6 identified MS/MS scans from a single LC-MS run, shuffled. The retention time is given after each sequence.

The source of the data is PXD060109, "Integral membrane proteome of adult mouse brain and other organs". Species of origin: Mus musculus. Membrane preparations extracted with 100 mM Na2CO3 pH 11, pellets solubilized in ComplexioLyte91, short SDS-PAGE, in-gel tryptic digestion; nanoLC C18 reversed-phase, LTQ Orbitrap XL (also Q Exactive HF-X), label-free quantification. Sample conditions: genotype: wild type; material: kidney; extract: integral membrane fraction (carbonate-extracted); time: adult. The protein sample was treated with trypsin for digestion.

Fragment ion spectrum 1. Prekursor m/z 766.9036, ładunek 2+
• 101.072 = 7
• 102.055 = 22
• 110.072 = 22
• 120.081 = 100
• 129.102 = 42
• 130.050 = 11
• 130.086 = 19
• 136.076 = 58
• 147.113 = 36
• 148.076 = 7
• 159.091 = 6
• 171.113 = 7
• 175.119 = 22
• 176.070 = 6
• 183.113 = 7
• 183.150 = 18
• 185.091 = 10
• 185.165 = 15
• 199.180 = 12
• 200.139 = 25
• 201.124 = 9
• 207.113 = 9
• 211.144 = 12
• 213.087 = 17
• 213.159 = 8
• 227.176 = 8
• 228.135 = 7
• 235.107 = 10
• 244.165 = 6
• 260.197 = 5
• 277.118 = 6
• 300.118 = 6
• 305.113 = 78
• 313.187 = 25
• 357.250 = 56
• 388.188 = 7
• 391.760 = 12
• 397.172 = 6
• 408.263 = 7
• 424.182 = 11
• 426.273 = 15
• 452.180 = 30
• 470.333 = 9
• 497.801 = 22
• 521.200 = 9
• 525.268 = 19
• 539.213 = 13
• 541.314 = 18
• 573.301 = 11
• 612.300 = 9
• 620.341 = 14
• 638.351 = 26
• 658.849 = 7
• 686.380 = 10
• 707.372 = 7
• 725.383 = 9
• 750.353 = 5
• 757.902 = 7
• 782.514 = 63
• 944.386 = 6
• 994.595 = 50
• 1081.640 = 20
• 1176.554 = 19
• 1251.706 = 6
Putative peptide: [Formyl]-FEFSPDPSKIPIK, probability 0.90
Explained peaks: 120.081 (imm. F), 305.113 (b2), 782.514 (y7), 357.250 (y3), 994.595 (y9), 129.102 (y1-H2O), 147.113 (y1), 452.180 (b3), 638.351 (int PDPSKI), 313.187 (int PSK), 102.055 (imm. E), 497.801 (y9++), 525.268 (int PDPSK), 130.086 (y1-NH3), 1176.554 (b10), 541.314 (y10++), 183.150 (int IP-CO), 213.087 (int PD), 426.273 (int PSKI), 539.213 (b4), 391.760 (y7++), 211.144 (int IP), 424.182 (a3), 185.091 (int SP), 235.107 (int FS), 470.333 (y4), 207.113 (int FS-CO), 521.200 (b4-H2O), 148.076 (a1), 757.902 (precursor-H2O++), 397.172 (int SPDP), 176.070 (b1), 277.118 (a2), 300.118 (int SPD), 260.197 (y2)
Retention time: 119.2 min

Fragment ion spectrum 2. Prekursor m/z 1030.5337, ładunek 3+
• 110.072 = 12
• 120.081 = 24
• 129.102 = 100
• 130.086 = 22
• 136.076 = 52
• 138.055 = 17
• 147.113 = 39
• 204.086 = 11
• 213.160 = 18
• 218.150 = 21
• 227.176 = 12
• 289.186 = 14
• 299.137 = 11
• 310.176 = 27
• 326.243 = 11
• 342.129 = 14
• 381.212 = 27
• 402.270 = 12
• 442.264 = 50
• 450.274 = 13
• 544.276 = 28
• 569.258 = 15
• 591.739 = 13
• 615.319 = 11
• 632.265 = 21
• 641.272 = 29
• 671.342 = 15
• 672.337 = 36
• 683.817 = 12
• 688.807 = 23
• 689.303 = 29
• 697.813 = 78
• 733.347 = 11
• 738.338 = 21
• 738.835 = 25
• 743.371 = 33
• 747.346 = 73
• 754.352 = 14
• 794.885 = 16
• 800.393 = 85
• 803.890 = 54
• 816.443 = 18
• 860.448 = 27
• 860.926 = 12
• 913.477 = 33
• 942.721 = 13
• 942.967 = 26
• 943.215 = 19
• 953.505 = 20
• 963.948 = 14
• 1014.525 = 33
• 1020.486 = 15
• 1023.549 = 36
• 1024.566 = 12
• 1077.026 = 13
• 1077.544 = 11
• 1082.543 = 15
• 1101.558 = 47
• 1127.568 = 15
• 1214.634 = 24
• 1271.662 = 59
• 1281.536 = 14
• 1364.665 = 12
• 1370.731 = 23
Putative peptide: ASSGSSGGKM[Oxidation]DNSVLVLIVGLSTIGAGAYAYK, probability 0.99
Explained peaks: 129.102 (y1-H2O), 800.393 (y8), 697.813 (b15++), 747.346 (b16++), 1271.662 (y13), 803.890 (b17++), 136.076 (imm. Y), 1101.558 (y11), 147.113 (y1), 672.337 (y6), 1014.525 (y10), 913.477 (y9), 743.371 (y7), 689.303 (b15-NH3++), 641.272 (b14++), 544.276 (y4), 310.176 (y2), 381.212 (y3), 738.835 (b16-NH3++), 1214.634 (y12), 688.807 (b15-H2O++), 1370.731 (y14), 130.086 (y1-NH3), 632.265 (b14-H2O++), 738.338 (b16-H2O++), 213.160 (int VL), 794.885 (b17-H2O++), 1281.536 (b14), 591.739 (b13++), 227.176 (int LI), 326.243 (int LVL), 615.319 (y5)
Retention time: 141.1 min

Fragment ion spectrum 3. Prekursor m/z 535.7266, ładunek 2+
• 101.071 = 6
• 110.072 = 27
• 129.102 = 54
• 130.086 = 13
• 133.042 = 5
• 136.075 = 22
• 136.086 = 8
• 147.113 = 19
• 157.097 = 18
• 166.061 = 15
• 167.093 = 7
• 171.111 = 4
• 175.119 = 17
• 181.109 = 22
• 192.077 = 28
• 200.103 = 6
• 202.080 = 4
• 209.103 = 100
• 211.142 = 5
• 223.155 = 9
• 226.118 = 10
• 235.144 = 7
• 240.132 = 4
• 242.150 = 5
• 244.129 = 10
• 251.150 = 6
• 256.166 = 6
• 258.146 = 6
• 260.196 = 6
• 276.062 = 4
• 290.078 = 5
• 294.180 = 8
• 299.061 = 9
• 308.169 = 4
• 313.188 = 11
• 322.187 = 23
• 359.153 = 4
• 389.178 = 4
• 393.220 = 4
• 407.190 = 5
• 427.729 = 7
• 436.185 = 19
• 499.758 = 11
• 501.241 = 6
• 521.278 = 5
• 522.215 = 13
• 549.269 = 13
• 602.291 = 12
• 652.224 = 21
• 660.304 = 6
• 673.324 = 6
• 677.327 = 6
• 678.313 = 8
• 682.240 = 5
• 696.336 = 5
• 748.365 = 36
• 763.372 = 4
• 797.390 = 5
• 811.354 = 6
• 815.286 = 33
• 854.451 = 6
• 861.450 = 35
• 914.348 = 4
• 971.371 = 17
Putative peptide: VGVYDKDC[Carbamidomethyl]D, probability 0.98
Explained peaks: 129.102 (a2), 815.286 (y6), 136.075 (imm. Y), 652.224 (y5), 157.097 (b2), 971.371 (y8), 522.215 (int YDKD), 256.166 (b3), 407.190 (int YDK), 133.042 (imm. C(cam)), 359.153 (int DKD), 276.062 (y2-H2O), 914.348 (y7)
Retention time: 35.7 min

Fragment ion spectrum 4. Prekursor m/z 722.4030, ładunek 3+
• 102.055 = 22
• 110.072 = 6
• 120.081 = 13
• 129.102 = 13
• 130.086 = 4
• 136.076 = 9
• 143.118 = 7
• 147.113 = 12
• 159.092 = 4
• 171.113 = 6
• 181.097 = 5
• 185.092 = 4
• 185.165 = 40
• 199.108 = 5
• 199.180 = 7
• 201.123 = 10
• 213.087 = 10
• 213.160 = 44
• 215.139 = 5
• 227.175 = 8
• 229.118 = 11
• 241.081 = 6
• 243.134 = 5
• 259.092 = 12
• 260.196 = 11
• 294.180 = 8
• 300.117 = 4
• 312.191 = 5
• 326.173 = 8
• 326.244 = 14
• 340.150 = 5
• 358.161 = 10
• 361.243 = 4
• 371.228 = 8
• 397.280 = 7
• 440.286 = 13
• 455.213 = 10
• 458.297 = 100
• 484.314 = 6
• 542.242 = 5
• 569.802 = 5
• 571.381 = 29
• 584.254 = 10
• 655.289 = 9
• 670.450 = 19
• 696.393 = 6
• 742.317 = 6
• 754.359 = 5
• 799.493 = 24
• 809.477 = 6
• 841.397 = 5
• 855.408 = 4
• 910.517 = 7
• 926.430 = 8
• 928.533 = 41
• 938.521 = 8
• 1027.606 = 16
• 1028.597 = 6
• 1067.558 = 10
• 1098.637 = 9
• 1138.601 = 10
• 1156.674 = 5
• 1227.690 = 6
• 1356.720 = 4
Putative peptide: VLLASPDLQ[Deamidated]EAVEEVLPTLK, probability 0.99
Explained peaks: 458.297 (y4), 213.160 (b2), 928.533 (y8), 185.165 (a2), 571.381 (y5), 799.493 (y7), 102.055 (imm. E), 670.450 (y6), 1027.606 (y9), 326.244 (b3), 440.286 (y4-H2O), 129.102 (y1-H2O), 259.092 (int Q[Deamidated]E), 147.113 (y1), 260.196 (y2), 229.118 (int DL), 1067.558 (b10), 455.213 (int PDLQ[Deamidated]), 213.087 (int PD), 1138.601 (b11), 358.161 (int DLQ[Deamidated]), 201.123 (int DL-CO), 584.254 (int PDLQ[Deamidated]E), 655.289 (int PDLQ[Deamidated]EA), 1098.637 (y10), 326.173 (int PDL), 294.180 (int LPT-H2O), 938.521 (b9), 227.175 (int LL), 397.280 (b4), 199.180 (int LL-CO), 910.517 (y8-H2O), 143.118 (int AV-CO), 171.113 (int AV), 484.314 (b5), 241.081 (int Q[Deamidated]E-H2O), 809.477 (b8), 1227.690 (y11), 696.393 (b7), 199.108 (int PT), 181.097 (int PT-H2O), 215.139 (int TL), 243.134 (int LQ[Deamidated]), 312.191 (int LPT), 361.243 (y3), 1356.720 (y12), 130.086 (y1-NH3), 185.092 (int SP), 300.117 (int SPD)
Retention time: 141.3 min

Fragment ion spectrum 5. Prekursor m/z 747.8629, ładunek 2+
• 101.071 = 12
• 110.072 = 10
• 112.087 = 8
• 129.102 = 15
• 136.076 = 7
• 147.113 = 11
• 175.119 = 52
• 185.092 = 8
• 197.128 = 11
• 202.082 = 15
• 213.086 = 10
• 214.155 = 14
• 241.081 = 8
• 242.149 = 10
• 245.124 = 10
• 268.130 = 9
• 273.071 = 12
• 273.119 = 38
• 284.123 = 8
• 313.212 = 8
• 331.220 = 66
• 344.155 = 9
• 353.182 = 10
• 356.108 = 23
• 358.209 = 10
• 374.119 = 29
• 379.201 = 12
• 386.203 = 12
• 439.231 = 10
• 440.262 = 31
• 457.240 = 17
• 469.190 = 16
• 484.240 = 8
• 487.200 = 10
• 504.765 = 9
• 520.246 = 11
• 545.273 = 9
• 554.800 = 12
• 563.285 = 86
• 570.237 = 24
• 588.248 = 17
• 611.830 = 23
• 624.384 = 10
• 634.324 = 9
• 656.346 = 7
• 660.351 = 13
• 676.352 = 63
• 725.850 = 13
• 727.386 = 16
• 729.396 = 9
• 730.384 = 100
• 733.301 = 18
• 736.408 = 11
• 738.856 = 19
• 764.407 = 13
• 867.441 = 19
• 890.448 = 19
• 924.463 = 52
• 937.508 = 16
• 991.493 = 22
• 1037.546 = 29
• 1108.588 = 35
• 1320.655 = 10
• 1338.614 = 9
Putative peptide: [Formyl]-DETLTYAQVDRR, probability 0.90
Explained peaks: 331.220 (y2), 676.352 (y11++), 175.119 (y1), 374.119 (b3), 570.237 (b5-H2O), 356.108 (b3-H2O), 611.830 (y10++), 991.493 (y8-NH3), 738.856 (precursor-H2O++), 890.448 (y7-NH3), 733.301 (b6-H2O), 588.248 (b5), 727.386 (y6-NH3), 469.190 (b4-H2O), 273.071 (b2), 101.071 (imm. Q), 487.200 (b4), 504.765 (y8++), 112.087 (imm. R-NH3), 136.076 (imm. Y), 656.346 (y5-NH3)
Retention time: 70.3 min

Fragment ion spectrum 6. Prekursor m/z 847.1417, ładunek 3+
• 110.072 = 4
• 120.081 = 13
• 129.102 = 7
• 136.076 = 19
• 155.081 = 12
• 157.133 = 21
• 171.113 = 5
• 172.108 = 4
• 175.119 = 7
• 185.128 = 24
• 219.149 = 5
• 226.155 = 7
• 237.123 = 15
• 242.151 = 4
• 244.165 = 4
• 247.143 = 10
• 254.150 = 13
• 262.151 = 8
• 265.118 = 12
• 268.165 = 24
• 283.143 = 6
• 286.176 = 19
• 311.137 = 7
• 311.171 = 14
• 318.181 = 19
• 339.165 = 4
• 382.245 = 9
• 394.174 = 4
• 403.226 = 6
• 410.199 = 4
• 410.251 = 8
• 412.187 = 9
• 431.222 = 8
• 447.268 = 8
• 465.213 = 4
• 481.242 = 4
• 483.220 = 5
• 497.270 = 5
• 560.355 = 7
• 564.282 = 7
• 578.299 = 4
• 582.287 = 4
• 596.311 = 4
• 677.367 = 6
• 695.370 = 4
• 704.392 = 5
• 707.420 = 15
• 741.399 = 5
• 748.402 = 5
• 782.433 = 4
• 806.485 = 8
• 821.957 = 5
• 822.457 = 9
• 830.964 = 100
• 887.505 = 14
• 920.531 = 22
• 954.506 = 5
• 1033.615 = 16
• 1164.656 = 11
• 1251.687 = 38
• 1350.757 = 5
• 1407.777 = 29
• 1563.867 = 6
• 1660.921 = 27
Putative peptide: ALTYFVALPGVGVSMLNVFLK[Carbamidomethyl]SR, probability 0.90
Explained peaks: 830.964 (y15++), 1251.687 (y10), 1407.777 (y12), 1660.921 (y15), 268.165 (b3-H2O), 185.128 (b2), 920.531 (y7), 157.133 (a2), 286.176 (b3), 318.181 (int FVA), 136.076 (imm. Y), 1033.615 (y8), 707.420 (y5), 237.123 (int TY-CO), 887.505 (y16++), 311.171 (int PGVG), 120.081 (imm. F), 254.150 (int PGV), 155.081 (int PG), 265.118 (int TY), 1164.656 (y9), 247.143 (int FV), 412.187 (int TYF), 822.457 (y15-NH3++), 262.151 (y2), 447.268 (y3), 806.485 (y6), 560.355 (y4), 175.119 (y1), 311.137 (int YF), 677.367 (b6-H2O), 283.143 (int YF-CO), 1563.867 (y14), 171.113 (int VA), 219.149 (int FV-CO), 704.392 (y12++), 748.402 (b7-H2O), 497.270 (int PGVGVS), 1350.757 (y11), 821.957 (y15-H2O++), 481.242 (int YFVA), 394.174 (int TYF-H2O), 782.433 (y14++), 578.299 (b5-H2O), 596.311 (b5), 695.370 (b6)
Retention time: 144.3 min